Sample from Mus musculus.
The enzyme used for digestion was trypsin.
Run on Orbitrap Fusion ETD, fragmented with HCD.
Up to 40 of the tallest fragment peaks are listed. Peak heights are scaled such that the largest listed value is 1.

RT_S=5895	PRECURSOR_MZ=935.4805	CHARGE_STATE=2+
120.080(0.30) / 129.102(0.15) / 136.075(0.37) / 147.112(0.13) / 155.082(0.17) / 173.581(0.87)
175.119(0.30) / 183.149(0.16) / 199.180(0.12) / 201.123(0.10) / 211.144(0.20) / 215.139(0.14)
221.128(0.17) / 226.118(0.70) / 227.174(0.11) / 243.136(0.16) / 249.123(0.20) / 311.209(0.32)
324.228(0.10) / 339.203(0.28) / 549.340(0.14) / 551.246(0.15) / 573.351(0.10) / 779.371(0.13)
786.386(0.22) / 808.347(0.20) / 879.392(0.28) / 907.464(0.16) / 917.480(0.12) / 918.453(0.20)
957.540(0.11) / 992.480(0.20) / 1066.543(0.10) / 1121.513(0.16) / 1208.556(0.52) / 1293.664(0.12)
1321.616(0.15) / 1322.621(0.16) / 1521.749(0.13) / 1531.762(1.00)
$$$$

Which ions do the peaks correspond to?
y1 (175.119); y4 (551.246); y7 (808.347); y8 (879.392); y9 (992.480); y10 (1121.513); y11 (1208.556); y12 (1321.616); y14 (1531.762); b2 (155.082); b3 (226.118); b4 (339.203); b6 (549.340); a4 (311.209); internal-LP-CO (183.149); internal-LL-CO (199.180); internal-LS (201.123); internal-LP (211.144); internal-EL-CO (215.139); internal-LL (227.174); internal-EL (243.136); internal-LPL (324.228); y12 13C (1322.621)

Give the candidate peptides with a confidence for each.
* PGALPLLSELAAADNC[Methylthio]LR (very high)